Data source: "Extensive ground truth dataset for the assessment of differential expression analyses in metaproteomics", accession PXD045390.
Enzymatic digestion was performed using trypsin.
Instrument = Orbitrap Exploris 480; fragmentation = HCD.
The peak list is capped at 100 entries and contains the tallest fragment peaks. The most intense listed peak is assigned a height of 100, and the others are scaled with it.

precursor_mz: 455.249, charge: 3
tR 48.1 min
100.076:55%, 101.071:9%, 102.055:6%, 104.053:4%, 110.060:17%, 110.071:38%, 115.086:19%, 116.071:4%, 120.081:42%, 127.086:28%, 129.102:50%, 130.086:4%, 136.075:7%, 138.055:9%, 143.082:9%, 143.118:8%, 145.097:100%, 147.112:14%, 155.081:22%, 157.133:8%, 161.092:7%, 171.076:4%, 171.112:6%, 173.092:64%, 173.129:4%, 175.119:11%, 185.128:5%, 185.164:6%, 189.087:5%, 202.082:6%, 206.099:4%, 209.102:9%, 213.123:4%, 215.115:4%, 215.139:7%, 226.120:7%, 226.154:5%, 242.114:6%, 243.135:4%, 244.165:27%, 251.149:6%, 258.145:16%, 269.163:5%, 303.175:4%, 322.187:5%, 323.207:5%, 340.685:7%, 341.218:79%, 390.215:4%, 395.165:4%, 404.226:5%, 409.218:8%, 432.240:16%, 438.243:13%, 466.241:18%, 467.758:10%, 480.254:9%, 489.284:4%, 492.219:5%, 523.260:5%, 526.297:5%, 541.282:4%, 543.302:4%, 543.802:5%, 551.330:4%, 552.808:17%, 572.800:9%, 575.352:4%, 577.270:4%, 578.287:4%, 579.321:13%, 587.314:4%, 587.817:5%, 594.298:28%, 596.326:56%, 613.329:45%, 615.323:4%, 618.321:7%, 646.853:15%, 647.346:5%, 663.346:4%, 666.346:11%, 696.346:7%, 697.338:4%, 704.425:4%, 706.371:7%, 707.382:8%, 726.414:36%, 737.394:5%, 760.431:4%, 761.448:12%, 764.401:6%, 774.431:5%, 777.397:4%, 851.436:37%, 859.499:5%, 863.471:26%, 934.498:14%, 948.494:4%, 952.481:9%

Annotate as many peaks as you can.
{"147.112": "y1 +K", "244.165": "y2 +P", "341.218": "y3 +P", "171.112": "y3++", "526.297": "y5 +AN", "613.329": "y6 +S", "726.414": "y7 +L", "863.471": "y8 +H", "432.240": "y8++", "467.758": "y9++ +A", "552.808": "y11++ +GL", "596.326": "y12++ +S", "646.853": "y13++ +T", "173.092": "b2 +AT", "129.102": "y1-H2O", "130.086": "y1-NH3", "226.154": "y2-H2O", "323.207": "y3-H2O", "543.802": "y11-H2O++", "587.817": "y12-NH3++", "155.081": "b2-H2O", "242.114": "b3-H2O", "145.097": "a2", "157.133": "int. LA-CO", "161.092": "int. TS-CO", "171.076": "int. TS-H2O", "185.128": "int. LA", "189.087": "int. TS", "209.102": "int. AH", "251.149": "int. HL", "258.145": "int. SGL", "322.187": "int. LAH", "409.218": "int. AHLS", "110.071": "imm H"}

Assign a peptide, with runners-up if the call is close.
ATSGLAHLSANPPK - confident

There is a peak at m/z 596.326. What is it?
You are looking at y12++ at m/z 596.326, which corresponds to the last 12 residues (SGLAHLSANPPK), charge 2+.

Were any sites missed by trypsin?
None present.